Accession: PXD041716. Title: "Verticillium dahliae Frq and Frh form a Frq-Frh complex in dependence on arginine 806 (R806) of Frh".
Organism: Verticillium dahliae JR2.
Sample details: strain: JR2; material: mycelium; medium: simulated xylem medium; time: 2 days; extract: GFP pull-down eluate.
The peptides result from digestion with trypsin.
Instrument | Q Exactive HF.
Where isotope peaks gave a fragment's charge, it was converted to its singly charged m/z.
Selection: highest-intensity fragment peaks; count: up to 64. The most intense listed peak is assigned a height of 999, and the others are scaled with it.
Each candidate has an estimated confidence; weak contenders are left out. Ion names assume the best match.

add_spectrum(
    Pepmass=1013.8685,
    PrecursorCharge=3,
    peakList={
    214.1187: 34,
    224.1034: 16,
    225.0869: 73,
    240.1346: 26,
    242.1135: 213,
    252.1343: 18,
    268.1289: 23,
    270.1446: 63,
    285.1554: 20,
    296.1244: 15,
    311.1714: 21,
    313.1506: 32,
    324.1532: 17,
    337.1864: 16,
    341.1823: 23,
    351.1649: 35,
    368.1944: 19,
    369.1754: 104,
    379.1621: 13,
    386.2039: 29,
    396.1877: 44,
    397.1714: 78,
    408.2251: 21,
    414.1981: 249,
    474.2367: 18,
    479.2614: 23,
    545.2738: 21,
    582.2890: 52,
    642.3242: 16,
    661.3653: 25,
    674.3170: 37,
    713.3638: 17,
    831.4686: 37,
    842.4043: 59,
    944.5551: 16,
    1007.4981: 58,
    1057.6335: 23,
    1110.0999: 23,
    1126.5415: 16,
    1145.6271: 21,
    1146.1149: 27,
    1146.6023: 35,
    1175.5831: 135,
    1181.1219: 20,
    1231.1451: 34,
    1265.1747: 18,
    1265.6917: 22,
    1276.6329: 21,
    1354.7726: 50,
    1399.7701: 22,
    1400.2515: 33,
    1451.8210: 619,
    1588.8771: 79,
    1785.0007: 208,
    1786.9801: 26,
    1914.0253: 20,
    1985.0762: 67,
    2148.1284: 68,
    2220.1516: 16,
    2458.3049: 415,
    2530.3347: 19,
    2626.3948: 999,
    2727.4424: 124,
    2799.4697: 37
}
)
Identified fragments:
y6	661.3653
y8	831.4686
y9	944.5551
y10	1057.6335
y13	1354.7726
y14	1451.8210
y15	1588.8771
y17	1785.0007
y18	1914.0253
y19	1985.0762
y20	2148.1284
y21++	1110.0999
y22++	1145.6271
y23++	1181.1219
y24	2458.3049
y25++	1265.1747
y26	2626.3948
y27	2727.4424
b2	242.1135
b3	313.1506
b4	414.1981
b6	582.2890
b12	1126.5415
b2-H2O	224.1034
b4-H2O	396.1877
a2	214.1187
a3	285.1554
a4	386.2039
internal-APA	240.1346
internal-PAT-H2O	252.1343
internal-PAT	270.1446
internal-APAA	311.1714
internal-PAPA	337.1864
internal-ATPA	341.1823
internal-PAPAA	408.2251
internal-PAAAY	474.2367
internal-PAPAAA	479.2614
internal-PAAAYA	545.2738
Shortlist: {"(+57.02)-SPATPAPAAAYAEPVHPPAELLGIASTNLR": 0.70}
Observed mass: 3038.584 Da